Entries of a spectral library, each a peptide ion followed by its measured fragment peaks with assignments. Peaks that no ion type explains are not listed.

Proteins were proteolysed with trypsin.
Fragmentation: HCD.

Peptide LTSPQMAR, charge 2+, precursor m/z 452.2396
158.093, 118 (y1-NH3)
175.120, 999 (y1)
187.145, 294 (a2)
197.129, 406 (b2-H2O)
215.140, 193 (b2)
301.659, 387 (y5 2+)
377.199, 260 (y3)
505.259, 129 (y4)
602.309, 311 (y5)
689.342, 442 (y6)
790.399, 316 (y7)
Chance of being right: 99%

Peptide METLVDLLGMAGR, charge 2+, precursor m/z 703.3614
143.119, 98 (internal LG-CO)
171.113, 70 (internal LG)
175.120, 414 (y1)
187.145, 262 (internal TL-CO)
197.130, 219 (internal TL-H2O)
201.125, 66 (internal DL-CO)
215.140, 258 (internal TL)
229.120, 62 (internal DL)
232.141, 65 (y2)
233.097, 358 (a2)
261.092, 480 (b2)
303.180, 76 (y3)
344.130, 358 (b3-H2O)
362.139, 404 (b3)
434.218, 96 (y4)
457.214, 131 (b4-H2O)
475.225, 84 (b4)
491.242, 600 (y5)
604.327, 406 (y6)
717.410, 475 (y7)
832.438, 999 (y8)
931.508, 748 (y9)
1044.591, 277 (y10)
1145.640, 362 (y11)
1274.686, 69 (y12)
Chance of being right: 99%